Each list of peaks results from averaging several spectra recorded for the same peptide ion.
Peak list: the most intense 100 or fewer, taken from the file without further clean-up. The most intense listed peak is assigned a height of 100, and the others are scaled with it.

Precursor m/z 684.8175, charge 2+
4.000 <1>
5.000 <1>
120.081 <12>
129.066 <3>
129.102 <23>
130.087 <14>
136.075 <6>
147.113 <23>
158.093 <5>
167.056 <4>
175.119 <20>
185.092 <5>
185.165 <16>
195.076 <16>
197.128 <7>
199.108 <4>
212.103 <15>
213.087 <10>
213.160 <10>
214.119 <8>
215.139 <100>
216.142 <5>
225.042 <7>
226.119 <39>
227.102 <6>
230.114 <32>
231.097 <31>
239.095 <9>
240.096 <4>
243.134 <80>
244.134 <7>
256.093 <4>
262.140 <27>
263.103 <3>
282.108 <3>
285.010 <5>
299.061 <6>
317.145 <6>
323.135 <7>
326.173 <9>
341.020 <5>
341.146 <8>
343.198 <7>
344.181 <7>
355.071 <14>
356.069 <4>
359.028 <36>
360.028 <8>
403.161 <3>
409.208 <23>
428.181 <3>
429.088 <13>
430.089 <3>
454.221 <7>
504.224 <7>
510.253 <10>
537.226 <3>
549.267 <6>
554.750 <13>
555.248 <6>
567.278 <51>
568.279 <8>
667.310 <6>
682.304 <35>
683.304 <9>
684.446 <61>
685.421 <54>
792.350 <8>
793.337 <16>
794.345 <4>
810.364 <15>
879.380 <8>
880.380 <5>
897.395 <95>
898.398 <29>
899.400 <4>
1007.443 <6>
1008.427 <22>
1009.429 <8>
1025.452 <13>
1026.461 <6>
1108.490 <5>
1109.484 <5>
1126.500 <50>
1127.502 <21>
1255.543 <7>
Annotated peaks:
| m/z | ion |
|---|---|
| 147.113 | y1 |
| 262.140 | y2 |
| 409.208 | y3 |
| 510.253 | y4 |
| 567.278 | y5 |
| 682.304 | y6 |
| 810.364 | y7 |
| 897.395 | y8 |
| 1025.452 | y9 |
| 1126.500 | y10 |
| 1255.543 | y11 |
| 243.134 | b2 |
| 344.181 | b3 |
| 129.102 | y1-H2O |
| 130.087 | y1-NH3 |
| 244.134 | y2-H2O |
| 549.267 | y5-H2O |
| 792.350 | y7-H2O |
| 793.337 | y7-NH3 |
| 879.380 | y8-H2O |
| 1007.443 | y9-H2O |
| 1008.427 | y9-NH3 |
| 504.224 | y9-H2O++ |
| 1108.490 | y10-H2O |
| 554.750 | y10-H2O++ |
| 326.173 | b3-H2O |
| 215.139 | a2 |
| 212.103 | internal TQ-H2O |
| 213.087 | internal ET-H2O |
| 230.114 | internal TQ |
| 231.097 | internal ET |
| 263.103 | internal FD |
| 317.145 | internal TQS |
| 120.081 | immonium F |
| 216.142 | a2 isotope |
| 555.248 | y10-H2O++ isotope |
| 568.279 | y5 isotope |
| 683.304 | y6 isotope |
| 794.345 | y7-NH3 isotope |
| 880.380 | y8-H2O isotope |
| 898.398 | y8 isotope |
| 899.400 | y8 2nd isotope |
| 1009.429 | y9-NH3 isotope |
| 1026.461 | y9 isotope |
| 1109.484 | y10-H2O isotope |
| 1127.502 | y10 isotope |
Proposed sequence: LETQSQDGTFDK, almost certain
Calculated mass: 1367.6205 Da
Matched intensity: 68%
From protein: Small ribosomal subunit protein uS2 (rpsB, P0A7V0)
Protein positions: 117-128
Protein's organism: Escherichia coli
Residues the ladder does not order: none

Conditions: organism=Escherichia coli. Acquired with HCD fragmentation.